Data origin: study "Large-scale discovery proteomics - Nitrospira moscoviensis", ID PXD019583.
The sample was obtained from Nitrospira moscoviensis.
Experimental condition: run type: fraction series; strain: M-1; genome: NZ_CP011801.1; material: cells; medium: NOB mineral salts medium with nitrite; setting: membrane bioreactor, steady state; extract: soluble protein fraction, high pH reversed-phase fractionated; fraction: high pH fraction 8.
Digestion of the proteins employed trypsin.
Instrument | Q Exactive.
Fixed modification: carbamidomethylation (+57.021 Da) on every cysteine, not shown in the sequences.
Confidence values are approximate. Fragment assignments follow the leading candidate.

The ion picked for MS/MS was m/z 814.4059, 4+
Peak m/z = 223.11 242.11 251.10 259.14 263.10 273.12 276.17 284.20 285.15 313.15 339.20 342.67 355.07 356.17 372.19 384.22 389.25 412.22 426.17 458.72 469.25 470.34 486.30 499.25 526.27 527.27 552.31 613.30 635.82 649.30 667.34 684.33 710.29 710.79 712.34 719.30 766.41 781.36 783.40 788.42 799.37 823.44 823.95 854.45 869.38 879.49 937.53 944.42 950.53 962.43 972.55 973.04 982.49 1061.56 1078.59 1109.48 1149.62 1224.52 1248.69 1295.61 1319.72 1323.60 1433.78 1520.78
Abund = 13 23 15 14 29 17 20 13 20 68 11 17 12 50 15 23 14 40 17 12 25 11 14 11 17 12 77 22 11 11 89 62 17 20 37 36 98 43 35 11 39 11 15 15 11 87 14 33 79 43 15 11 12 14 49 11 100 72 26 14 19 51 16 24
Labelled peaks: {"223.11": "internal SY-CO", "242.11": "internal PSG", "251.10": "internal SY", "259.14": "y2-NH3", "263.10": "internal FD", "273.12": "internal SNA", "276.17": "y2", "284.20": "internal ALV", "285.15": "internal NAV", "313.15": "internal PSGA", "356.17": "b3", "372.19": "internal AVSN", "384.22": "internal AQAL", "389.25": "y3", "412.22": "internal PSGAV", "426.17": "internal YFD", "469.25": "b4", "499.25": "internal PSGAVS", "526.27": "b5", "552.31": "y4", "667.34": "y5", "712.34": "b7", "766.41": "y6", "781.36": "b8-H2O", "799.37": "b8", "879.49": "y7", "944.42": "b9-H2O", "950.53": "y8", "962.43": "b9", "1061.56": "y9-NH3", "1078.59": "y9", "1149.62": "y10", "1224.52": "b11", "1248.69": "y11", "1295.61": "a12", "1319.72": "y12", "1323.60": "b12", "1433.78": "y13", "1520.78": "y14"}
Putative IDs:
#1 AHFLGGESYFDVPSGAVSNAVAQALVDYLTR (confidence 99%)
Modified residues: none | Calculated monoisotopic mass: 3253.6044 Da | Precursor error: -3.0 ppm | Share of listed intensity explained: 77% | Cleavages seen: 21 of 30 | Source protein: Lipoprotein (NITMOv2_4015, A0A0K2GHT1) | Location: 65-95 | Species: Nitrospira moscoviensis | Observed mass: 3253.594 Da | Residues the ladder does not order: A1-F3, G6-E7, F10-D11, P13-V17, T30-R31